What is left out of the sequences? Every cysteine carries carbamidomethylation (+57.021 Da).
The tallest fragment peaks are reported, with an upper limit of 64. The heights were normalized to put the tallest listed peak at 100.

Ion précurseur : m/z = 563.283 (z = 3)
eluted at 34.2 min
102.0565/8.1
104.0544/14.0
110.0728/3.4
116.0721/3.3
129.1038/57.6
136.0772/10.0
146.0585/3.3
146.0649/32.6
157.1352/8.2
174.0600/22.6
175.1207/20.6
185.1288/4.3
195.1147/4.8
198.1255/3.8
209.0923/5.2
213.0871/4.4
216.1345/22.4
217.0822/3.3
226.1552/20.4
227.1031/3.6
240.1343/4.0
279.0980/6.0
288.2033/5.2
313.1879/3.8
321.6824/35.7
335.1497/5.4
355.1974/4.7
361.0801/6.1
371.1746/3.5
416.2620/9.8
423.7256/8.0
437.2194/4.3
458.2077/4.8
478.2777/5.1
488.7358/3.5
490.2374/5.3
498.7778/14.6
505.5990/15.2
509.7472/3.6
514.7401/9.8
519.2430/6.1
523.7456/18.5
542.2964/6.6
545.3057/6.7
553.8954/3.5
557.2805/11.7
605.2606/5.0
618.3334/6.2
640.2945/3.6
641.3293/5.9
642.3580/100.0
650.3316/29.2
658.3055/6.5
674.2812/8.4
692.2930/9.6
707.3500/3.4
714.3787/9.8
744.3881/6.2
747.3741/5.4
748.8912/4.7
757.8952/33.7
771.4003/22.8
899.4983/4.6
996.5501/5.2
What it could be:
  (ac)-MSKSESPKEPEQLR, near certain
Modified residues: acetylation on the N-terminus
Chemical formula: C70H118N20O26S
Backbone bonds with an ion: 12 of 13
Residues whose order the peaks leave open: S4-E5
Marked peaks:
102.0565/8.1 "imm. E"
104.0544/14.0 "imm. M"
110.0728/3.4 "unknown"
116.0721/3.3 "unknown"
129.1038/57.6 "unknown"
136.0772/10.0 "unknown"
146.0585/3.3 "unknown"
146.0649/32.6 "a1"
157.1352/8.2 "unknown"
174.0600/22.6 "b1"
175.1207/20.6 "y1"
185.1288/4.3 "unknown"
195.1147/4.8 "unknown"
198.1255/3.8 "internal SK-H2O"
209.0923/5.2 "internal EP-H2O"
213.0871/4.4 "unknown"
216.1345/22.4 "internal SK"
217.0822/3.3 "internal SE"
226.1552/20.4 "internal PK"
227.1031/3.6 "internal EP"
240.1343/4.0 "unknown"
279.0980/6.0 "unknown"
288.2033/5.2 "y2"
313.1879/3.8 "internal SPK"
321.6824/35.7 "y5++"
335.1497/5.4 "unknown"
355.1974/4.7 "internal PKE"
361.0801/6.1 "unknown"
371.1746/3.5 "b3-H2O"
416.2620/9.8 "y3"
423.7256/8.0 "unknown"
437.2194/4.3 "unknown"
458.2077/4.8 "b4-H2O"
478.2777/5.1 "unknown"
488.7358/3.5 "unknown"
490.2374/5.3 "unknown"
498.7778/14.6 "y8++"
505.5990/15.2 "y13+++"
509.7472/3.6 "unknown"
514.7401/9.8 "b9-H2O++"
519.2430/6.1 "unknown"
523.7456/18.5 "b9++"
542.2964/6.6 "y9++"
545.3057/6.7 "y4"
553.8954/3.5 "unknown"
557.2805/11.7 "parent-H2O+++"
605.2606/5.0 "b5"
618.3334/6.2 "unknown"
640.2945/3.6 "unknown"
641.3293/5.9 "y11-H2O++"
642.3580/100.0 "y5"
650.3316/29.2 "y11++"
658.3055/6.5 "unknown"
674.2812/8.4 "b6-H2O"
692.2930/9.6 "b6"
707.3500/3.4 "unknown"
714.3787/9.8 "y12++"
744.3881/6.2 "unknown"
747.3741/5.4 "unknown"
748.8912/4.7 "y13-H2O++"
757.8952/33.7 "y13++"
771.4003/22.8 "y6"
899.4983/4.6 "y7"
996.5501/5.2 "y8"

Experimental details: The biological material was derived from Homo sapiens. Experimental condition: strain: K562; material: nuclear fraction; extract: total protein; method: nanoLC-MS/MS Q Exactive Plus, data-dependent. For digestion, trypsin was used. Fragmentation technique: HCD.